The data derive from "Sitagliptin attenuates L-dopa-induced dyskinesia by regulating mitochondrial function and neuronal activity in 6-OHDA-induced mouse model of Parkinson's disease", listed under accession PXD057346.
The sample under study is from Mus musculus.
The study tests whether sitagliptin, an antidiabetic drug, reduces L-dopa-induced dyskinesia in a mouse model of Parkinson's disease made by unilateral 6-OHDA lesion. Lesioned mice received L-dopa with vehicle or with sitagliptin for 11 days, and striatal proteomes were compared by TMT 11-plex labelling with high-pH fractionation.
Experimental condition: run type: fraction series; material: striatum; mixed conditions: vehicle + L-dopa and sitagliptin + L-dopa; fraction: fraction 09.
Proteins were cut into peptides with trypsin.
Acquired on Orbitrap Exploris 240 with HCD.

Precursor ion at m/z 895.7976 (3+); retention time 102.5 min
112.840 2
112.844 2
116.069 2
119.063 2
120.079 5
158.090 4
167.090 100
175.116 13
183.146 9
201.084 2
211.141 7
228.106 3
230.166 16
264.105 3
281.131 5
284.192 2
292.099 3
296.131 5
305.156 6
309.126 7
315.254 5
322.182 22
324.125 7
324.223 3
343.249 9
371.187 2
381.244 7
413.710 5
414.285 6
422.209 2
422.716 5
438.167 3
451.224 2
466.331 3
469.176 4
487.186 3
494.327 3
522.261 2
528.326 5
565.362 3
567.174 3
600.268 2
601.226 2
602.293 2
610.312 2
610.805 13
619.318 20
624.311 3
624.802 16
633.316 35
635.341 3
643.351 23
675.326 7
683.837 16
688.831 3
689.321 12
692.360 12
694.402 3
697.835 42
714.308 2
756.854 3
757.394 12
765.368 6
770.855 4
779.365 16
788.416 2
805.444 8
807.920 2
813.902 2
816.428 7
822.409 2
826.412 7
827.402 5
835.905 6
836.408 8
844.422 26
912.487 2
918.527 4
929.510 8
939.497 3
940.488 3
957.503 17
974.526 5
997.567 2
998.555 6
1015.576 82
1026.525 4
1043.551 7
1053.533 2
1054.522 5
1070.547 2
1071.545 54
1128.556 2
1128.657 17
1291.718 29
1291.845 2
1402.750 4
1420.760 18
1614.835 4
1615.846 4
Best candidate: (tmt)-IANDNSLNH(cam)EYLPILGLAEFR
Assignment confidence: 0.90
Molecular formula: C118[13C]4H190N31[15N]O36; Calculated monoisotopic mass: 2684.4125 Da; Mass error: -15.5 ppm; Bonds covered: 20 of 20; Protein's organism: Mus musculus; Neutral mass: 2684.371 Da; Order not fixed by the main ion series: none
Peak identities: 175.116 -> y1 | 322.182 -> y2 | 451.224 -> y3 | 522.261 -> y4 | 635.341 -> y5 | 692.360 -> y6 | 805.444 -> y7 | 918.527 -> y8 | 1015.576 -> y9 | 1128.657 -> y10 | 1291.718 -> y11 | 1420.760 -> y12 | 1614.835 -> y13 | 807.920 -> y13++ | 343.249 -> b1 | 414.285 -> b2 | 528.326 -> b3 | 643.351 -> b4 | 757.394 -> b5 | 844.422 -> b6 | 957.503 -> b7 | 1071.545 -> b8 | 633.316 -> b9++ | 697.835 -> b10++ | 779.365 -> b11++ | 835.905 -> b12++ | 158.090 -> y1-NH3 | 305.156 -> y2-NH3 | 788.416 -> y7-NH3 | 997.567 -> y9-H2O | 998.555 -> y9-NH3 | 1402.750 -> y12-H2O | 912.487 -> y15-H2O++ | 826.412 -> b6-H2O | 827.402 -> b6-NH3 | 939.497 -> b7-H2O | 1053.533 -> b8-H2O | 1054.522 -> b8-NH3 | 624.311 -> b9-H2O++ | 624.802 -> b9-NH3++ | 688.831 -> b10-H2O++ | 689.321 -> b10-NH3++ | 770.855 -> b11-NH3++ | 315.254 -> a1 | 816.428 -> a6 | 929.510 -> a7 | 1043.551 -> a8 | 183.146 -> int LP-CO | 201.084 -> int AE | 211.141 -> int LP | 281.131 -> int NH(cam)-CO | 284.192 -> int ILG | 296.131 -> int H(cam)E-CO | 309.126 -> int NH(cam) | 324.125 -> int H(cam)E | 324.223 -> int LPI | 371.187 -> int GLAE | 381.244 -> int PILG | 422.209 -> int LNH(cam) | 438.167 -> int NH(cam)E | 469.176 -> int H(cam)EY-H2O | 487.186 -> int H(cam)EY | 494.327 -> int PILGL | 565.362 -> int PILGLA | 600.268 -> int H(cam)EYL | 601.226 -> int NH(cam)EY | 120.079 -> imm(F) | 230.166 -> whole tag | 836.408 -> b12++ 13C | 1615.846 -> y13 13C